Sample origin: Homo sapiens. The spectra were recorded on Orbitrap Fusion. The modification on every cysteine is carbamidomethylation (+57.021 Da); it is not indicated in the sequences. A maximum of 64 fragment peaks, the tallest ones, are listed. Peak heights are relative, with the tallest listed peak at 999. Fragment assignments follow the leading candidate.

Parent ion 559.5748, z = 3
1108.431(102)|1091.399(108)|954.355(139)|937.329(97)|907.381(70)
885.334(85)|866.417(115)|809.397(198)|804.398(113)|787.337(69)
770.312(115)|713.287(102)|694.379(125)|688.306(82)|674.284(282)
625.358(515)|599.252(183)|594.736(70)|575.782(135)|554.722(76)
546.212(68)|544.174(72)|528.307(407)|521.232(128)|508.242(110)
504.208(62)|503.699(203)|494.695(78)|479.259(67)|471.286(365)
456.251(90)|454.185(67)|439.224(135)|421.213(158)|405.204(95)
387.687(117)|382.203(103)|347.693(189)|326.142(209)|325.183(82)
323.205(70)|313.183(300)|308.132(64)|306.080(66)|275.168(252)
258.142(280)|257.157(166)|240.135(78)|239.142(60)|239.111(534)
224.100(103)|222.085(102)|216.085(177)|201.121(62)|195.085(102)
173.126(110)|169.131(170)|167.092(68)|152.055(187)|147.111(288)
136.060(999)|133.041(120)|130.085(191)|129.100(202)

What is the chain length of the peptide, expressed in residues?
Residues: 15.

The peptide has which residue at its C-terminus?
The residue is lysine (K).

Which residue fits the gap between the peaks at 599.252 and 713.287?
The step is 114.035; asparagine (N) has residue mass 114.043 and matches it.

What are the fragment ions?
147.111 y1
275.168 y2
471.286 y4
528.307 y5
625.358 y6
313.183 y6^2+
907.381 y8
239.111 b2
326.142 b3
439.224 b4
599.252 b5
713.287 b6
770.312 b7
885.334 b8
129.100 y1-18
130.085 y1-17
257.157 y2-18
258.142 y2-17
694.379 y7-98
347.693 y7-98^2+
809.397 y8-98
405.204 y8-98^2+
866.417 y9-98
308.132 b3-18
421.213 b4-18
954.355 b9-98
1108.431 b11-98
554.722 b11-98^2+
173.126 int(SL-28)
201.121 int(SL)
325.183 int(PVQ)
382.203 int(GPVQ)
479.259 int(PGPVQ)
133.041 imm C(cam)

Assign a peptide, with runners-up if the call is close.
THSLCNGDS(ph)PGPVQK (prob. 99%)

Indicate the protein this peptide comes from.
Kazrin (KAZN, Q674X7), residues 344 to 358.

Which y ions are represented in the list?
y1, y2, y4, y5, y6 and y8.

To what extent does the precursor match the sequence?
The theoretical value, m/z 559.5748, yields a relative error of 0.0 ppm.